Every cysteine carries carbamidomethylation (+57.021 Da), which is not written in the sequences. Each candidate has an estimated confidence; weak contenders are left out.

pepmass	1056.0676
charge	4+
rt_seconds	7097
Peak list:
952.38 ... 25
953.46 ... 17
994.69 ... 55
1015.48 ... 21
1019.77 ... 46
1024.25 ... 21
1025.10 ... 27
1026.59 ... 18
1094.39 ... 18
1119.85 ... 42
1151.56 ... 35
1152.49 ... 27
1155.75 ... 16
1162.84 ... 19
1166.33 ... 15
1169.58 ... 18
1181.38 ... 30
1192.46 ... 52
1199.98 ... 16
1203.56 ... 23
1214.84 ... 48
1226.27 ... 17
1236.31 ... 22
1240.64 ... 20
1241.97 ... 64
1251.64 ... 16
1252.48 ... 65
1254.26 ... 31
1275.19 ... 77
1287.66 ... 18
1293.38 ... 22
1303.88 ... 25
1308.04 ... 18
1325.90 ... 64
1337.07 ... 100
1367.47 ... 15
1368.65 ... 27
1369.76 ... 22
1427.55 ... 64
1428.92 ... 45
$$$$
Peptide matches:
* DVSVVDLTVKLAKPTNYEDIKAAIKAASEGPMKGVLGYTE (confidence 0.90)
Molecular formula: C188H310N46O61S
Error: +2.9 ppm
Intensity explained: 24%
Backbone bonds with an ion: 7 of 39
Measured neutral mass: 4220.241 Da
Residues whose order the peaks leave open: D1-L11, P14-A23, I24-A27, S28-E29, P31-E40
Peak identities:
mz,ion
1094.39,y10
1151.56,y11
1367.47,y13
994.69,y28(3+)
1169.58,b11
1240.64,b12
1368.65,b13
1236.31,b23(2+)
1427.55,y27(2+) or b27(2+)
1152.49,y11+i
1369.76,b13+i

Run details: The sample material stems from Schizosaccharomyces pombe OY26. Conditions of this sample: strain: oy26; material: whole cell lysate; extract: in-gel digest with AspN. The proteins were cleaved with Asp-N. Instrument = LTQ Orbitrap Elite; fragmentation = CID. Fragment tolerance: 0.5 m/z.